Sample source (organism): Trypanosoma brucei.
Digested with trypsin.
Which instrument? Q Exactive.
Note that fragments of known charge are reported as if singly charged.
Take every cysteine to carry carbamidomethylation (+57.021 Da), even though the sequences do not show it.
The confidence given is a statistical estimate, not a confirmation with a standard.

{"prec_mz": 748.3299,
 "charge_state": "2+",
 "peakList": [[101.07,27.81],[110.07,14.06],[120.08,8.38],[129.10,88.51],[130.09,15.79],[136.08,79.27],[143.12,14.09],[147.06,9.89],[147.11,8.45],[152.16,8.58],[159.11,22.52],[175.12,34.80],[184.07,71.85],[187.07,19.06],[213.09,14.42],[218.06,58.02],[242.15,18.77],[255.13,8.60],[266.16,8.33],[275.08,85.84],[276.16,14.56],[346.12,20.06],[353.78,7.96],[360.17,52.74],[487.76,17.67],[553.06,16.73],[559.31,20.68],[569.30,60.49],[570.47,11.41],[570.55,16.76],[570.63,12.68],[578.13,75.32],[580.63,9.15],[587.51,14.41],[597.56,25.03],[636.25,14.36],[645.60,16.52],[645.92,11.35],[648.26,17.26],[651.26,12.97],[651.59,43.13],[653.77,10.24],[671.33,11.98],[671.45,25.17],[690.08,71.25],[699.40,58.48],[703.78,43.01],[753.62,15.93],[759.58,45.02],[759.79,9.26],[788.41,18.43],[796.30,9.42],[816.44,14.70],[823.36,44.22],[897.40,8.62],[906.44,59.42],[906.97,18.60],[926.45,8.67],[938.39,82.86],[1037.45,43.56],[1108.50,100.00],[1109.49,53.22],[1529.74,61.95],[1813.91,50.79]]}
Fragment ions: y1 (147.11), y2 (276.16), y8 (823.36), y9 (938.39), y10 (1037.45), y11 (1108.50), b2 (218.06), b3 (275.08), y1-H2O (129.10), y1-NH3 (130.09), internal GIA (242.15), imm. Q (101.07)
Peptide: GCGIAVDSGGQSMEK - 0.99
Mods: only the fixed ones
Precursor error: +0.6 ppm
Share of listed intensity explained: 30%
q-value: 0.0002
Neutral mass: 1494.645 Da
Residues whose order the peaks leave open: G1-C2, S8-M13